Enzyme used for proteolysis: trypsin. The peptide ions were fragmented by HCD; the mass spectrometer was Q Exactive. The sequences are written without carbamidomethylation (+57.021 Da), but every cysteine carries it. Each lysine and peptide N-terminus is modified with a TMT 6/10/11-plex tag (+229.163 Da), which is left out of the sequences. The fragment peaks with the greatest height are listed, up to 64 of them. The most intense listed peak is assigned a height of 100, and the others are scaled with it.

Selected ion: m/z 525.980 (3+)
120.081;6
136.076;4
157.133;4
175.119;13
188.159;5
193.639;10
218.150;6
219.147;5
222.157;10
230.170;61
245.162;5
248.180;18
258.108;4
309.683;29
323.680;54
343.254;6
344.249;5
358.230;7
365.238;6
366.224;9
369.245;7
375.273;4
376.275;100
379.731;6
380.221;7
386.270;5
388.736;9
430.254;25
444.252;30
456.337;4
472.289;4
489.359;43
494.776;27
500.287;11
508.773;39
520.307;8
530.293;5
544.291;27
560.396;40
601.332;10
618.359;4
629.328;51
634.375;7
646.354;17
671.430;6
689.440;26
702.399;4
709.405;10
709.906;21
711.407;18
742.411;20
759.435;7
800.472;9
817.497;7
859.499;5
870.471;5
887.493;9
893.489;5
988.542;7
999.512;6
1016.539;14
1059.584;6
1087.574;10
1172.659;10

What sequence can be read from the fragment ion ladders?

The 3+ precursor ion, m/z 525.980, has neutral mass 1574.918 Da.

With water plus a proton (19.018) as the starting point, the y ladder from the C-terminus reads:
y1 376.275: +357.257 = K(+229.16)
y2 489.359: +113.084 = L/I
y3 560.396: +71.037 = A
y4 689.440: +129.044 = E
y5 817.497: +128.057 = Q
MH+ minus the last y ion: 758.43 = residues not identified by this step

We read the b series from the N-terminus, starting from a proton (1.007):
b1 386.270: +385.263 = R with the terminal +229.16
b3 646.354: +260.084 = a gap that fits E + M (order open)
b4 759.435: +113.081 = L/I
b5 887.493: +128.058 = Q
b6 1016.539: +129.046 = E
b7 1087.574: +71.035 = A
Step from the last b ion to MH+ less water: 470.34 = a gap that fits K(+229.16) + L/I (order open)

That gives R[260.084]LQEALK; these steps do not settle the rest. Read L as L or I.

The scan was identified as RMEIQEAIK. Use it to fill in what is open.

ME accounts for the 260.084 gap (calc. 260.083).
Total: 1574.922 Da calculated, 1574.918 Da from the precursor.

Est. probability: 0.99
Ion assignments:
m/z 376.275: y1
m/z 489.359: y2
m/z 560.396: y3
m/z 689.440: y4
m/z 817.497: y5
m/z 386.270: b1
m/z 193.639: b1 2+
m/z 646.354: b3
m/z 323.680: b3 2+
m/z 759.435: b4
m/z 380.221: b4 2+
m/z 887.493: b5
m/z 444.252: b5 2+
m/z 1016.539: b6
m/z 508.773: b6 2+
m/z 1087.574: b7
m/z 544.291: b7 2+
m/z 671.430: y4-H2O
m/z 800.472: y5-NH3
m/z 1172.659: y8-H2O
m/z 500.287: b2-NH3
m/z 629.328: b3-NH3
m/z 742.411: b4-NH3
m/z 870.471: b5-NH3
m/z 999.512: b6-NH3
m/z 618.359: a3
m/z 859.499: a5
m/z 988.542: a6
m/z 1059.584: a7
m/z 520.307: p-NH3 3+
m/z 258.108: int(QE)
m/z 230.170: whole tag